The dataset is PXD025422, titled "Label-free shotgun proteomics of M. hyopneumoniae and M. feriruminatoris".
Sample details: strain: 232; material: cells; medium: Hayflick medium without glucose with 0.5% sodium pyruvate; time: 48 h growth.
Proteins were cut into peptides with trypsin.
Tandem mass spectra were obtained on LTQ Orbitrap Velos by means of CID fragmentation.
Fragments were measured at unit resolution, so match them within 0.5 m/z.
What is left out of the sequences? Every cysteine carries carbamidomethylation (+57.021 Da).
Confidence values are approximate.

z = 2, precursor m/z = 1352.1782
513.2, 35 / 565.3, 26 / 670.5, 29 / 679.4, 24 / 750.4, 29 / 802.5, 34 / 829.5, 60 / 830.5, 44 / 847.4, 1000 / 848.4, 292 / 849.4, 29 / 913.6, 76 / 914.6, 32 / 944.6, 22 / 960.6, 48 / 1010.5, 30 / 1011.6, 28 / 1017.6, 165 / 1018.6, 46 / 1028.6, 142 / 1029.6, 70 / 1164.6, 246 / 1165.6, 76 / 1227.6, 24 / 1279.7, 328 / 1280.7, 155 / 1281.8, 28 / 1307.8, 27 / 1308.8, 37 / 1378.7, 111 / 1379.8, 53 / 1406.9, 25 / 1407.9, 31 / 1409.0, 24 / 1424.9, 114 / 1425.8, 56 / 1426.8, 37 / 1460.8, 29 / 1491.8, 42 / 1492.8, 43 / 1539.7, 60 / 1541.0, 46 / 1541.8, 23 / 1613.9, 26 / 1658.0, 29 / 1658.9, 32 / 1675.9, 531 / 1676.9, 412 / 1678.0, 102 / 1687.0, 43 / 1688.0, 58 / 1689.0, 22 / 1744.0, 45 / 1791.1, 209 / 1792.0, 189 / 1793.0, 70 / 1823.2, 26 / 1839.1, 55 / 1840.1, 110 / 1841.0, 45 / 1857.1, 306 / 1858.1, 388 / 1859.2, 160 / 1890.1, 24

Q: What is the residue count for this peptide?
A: Residue count: 26.

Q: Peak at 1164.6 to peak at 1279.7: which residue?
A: A gap of 115.1 fits aspartate (D), residue mass 115.0.

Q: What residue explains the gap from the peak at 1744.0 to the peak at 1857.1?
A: Gap 113.1: leucine or isoleucine (L/I), residue mass 113.1.

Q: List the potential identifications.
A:
1. IIGITDSNVDPSLVDFGIPANDDSTK (prob. 0.99)

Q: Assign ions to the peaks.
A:
y5 565.3
y6 679.4
y7 750.4
y8 847.4
y8 M+1 848.4
b9 913.6
b9 M+1 914.6
y9 960.6
y10 1017.6
y10 M+1 1018.6
b10 1028.6
b10 M+1 1029.6
y11 1164.6
y11 M+1 1165.6
y12 1279.7
y12 M+1 1280.7
b13-H2O 1307.8
b13-NH3 1308.8
y13 1378.7
y13 M+1 1379.8
b14-H2O 1406.9
b14-NH3 1407.9
b14-NH3 M+1 1409.0
b14 1424.9
b14 M+1 1425.8
y14 1491.8
y14 M+1 1492.8
y16-H2O 1658.0
y16 1675.9
y16 M+1 1676.9
b16 1687.0
b17 1744.0
y17 1791.1
y17 M+1 1792.0
b18-H2O 1839.1
b18-NH3 1840.1
b18-NH3 M+1 1841.0
b18 1857.1
b18 M+1 1858.1
y18 1890.1

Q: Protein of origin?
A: Small ribosomal subunit protein uS2 (rpsB, Q601Z3, Mesomycoplasma hyopneumoniae), residues 218 to 243.